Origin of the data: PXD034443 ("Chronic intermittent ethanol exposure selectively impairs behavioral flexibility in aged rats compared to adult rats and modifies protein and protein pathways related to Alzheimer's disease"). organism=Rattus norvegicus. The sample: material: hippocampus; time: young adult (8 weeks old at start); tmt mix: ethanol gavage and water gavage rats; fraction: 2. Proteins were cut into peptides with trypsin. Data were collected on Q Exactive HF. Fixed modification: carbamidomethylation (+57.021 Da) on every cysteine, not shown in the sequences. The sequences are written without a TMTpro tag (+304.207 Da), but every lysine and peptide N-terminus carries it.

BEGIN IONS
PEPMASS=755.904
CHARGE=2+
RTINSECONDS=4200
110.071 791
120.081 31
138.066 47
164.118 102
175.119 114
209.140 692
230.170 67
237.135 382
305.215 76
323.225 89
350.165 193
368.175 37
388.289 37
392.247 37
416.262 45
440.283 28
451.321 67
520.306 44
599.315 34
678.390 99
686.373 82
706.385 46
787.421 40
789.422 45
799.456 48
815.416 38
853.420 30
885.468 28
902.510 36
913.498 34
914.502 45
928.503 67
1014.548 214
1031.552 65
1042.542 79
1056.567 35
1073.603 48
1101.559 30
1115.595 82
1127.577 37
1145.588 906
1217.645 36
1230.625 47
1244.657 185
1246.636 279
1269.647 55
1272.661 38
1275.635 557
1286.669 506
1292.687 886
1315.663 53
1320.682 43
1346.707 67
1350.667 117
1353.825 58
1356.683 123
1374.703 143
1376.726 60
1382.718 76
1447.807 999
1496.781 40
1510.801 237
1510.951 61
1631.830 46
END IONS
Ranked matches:
  SQWM(ox)LEQLR (90%)
Modifications: oxidation on M4
Calculated mass: 1509.7934 Da
Share of listed intensity explained: 10%
Protein's organism: Rattus norvegicus
Neutral mass: 1509.793 Da
Marked peaks: 175.119: y_1 | 416.262: y_3 | 392.247: b_1 | 520.306: b_2 | 706.385: b_3 | 853.420: b_4 | 787.421: y_6-H2O | 1101.559: y_8-H2O | 789.422: b_4-CH4SO | 902.510: b_5-CH4SO | 1031.552: b_6-CH4SO | 678.390: a_3 | 1510.801: precursor | 305.215: whole tag